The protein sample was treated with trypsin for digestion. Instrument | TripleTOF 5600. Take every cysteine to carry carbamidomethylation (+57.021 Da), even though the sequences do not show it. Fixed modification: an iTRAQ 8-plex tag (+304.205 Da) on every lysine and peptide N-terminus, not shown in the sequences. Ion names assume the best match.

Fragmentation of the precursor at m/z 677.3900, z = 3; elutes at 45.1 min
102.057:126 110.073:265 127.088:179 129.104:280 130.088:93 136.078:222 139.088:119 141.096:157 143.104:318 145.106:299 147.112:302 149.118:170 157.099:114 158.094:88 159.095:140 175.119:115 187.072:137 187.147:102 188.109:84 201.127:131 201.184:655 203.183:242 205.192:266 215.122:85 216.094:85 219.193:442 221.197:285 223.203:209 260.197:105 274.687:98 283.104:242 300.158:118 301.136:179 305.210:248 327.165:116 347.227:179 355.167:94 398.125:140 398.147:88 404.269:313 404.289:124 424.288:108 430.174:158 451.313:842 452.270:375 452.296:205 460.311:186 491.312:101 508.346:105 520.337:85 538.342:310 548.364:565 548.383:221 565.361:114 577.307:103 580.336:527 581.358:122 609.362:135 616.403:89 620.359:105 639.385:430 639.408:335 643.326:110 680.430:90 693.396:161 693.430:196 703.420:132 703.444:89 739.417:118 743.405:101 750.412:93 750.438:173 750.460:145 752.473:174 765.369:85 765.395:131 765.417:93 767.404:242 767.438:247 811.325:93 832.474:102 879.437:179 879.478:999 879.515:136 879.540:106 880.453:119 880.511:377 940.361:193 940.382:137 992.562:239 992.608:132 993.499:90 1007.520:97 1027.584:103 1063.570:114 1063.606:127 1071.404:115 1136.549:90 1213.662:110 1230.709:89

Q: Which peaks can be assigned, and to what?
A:
ion	m/z
y1 +K	451.313
y2 +S	538.342
y3 +T	639.385
y4 +L	752.473
b1 +F	452.270
b2 +Q	580.336
b3 +I	693.430
b4 +G	750.438
b5 +E	879.478
b6 +L	992.562
b7 +A	1063.606
y2-H2O	520.337
a1	424.288
tag ion	305.210

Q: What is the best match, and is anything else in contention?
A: FQIGELANTLTSK
Probability: 0.99
Competing matches: none close

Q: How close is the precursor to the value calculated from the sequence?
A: Theoretical m/z = 677.3962, thus error = -9.2 ppm.

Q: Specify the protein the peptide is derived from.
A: WW domain-containing protein (FNBP4, A0ABI7YCD0), residues 531 to 543.